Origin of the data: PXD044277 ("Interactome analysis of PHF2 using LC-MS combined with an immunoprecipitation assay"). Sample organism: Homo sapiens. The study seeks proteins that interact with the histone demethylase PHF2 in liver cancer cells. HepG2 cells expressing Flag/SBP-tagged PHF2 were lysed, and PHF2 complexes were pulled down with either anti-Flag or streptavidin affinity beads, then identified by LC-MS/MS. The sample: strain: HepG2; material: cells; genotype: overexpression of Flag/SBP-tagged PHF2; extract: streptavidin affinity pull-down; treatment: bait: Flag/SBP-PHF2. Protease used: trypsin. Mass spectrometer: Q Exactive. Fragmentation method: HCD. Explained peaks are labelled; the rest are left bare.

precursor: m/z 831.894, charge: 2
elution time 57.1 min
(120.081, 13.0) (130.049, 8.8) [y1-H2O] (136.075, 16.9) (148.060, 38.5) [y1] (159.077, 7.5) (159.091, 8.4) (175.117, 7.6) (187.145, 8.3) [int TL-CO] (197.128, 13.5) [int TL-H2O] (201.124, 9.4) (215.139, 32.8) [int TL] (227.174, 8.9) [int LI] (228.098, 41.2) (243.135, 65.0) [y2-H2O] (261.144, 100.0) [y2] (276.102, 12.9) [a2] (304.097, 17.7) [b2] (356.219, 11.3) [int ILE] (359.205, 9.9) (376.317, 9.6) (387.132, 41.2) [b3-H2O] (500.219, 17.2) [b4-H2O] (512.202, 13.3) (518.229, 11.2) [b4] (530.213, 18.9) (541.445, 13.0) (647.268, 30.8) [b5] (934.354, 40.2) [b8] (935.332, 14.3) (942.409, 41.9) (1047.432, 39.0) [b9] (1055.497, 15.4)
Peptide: [+57.0215]-DMTLEGDDLILEIE
Confidence: 50%
Alternatives: D[+57.0215]MTLEGDDLILEIE 15%; DM[+57.0215]TLEGDDLILEIE 5%
The site of the modification is ambiguous.
Observed mass: 1661.773 Da